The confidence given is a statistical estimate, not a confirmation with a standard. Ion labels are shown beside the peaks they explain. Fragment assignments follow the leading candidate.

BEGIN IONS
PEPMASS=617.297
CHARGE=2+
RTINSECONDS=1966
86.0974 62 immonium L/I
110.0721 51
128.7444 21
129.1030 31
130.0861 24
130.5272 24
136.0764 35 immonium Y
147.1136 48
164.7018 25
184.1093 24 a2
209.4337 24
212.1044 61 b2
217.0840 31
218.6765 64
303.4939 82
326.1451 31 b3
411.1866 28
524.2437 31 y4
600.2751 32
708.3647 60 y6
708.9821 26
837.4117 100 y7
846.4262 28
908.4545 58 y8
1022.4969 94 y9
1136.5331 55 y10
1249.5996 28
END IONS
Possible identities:
#1 PNNAEAIEGYR: 0.99
Modifications: none | Formula: C52H80N16O19 | Intensity explained: 52% | Cleavages seen: 6 of 10 | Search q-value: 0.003

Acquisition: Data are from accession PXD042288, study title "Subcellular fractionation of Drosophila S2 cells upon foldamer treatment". Derived from Drosophila melanogaster. Recorded for this sample: material: cultured cells; medium: Schneider's Drosophila medium; time: 48 h. The peptides come from proteins digested with trypsin. The measurements used Q Exactive HF as the mass spectrometer and HCD for fragmentation.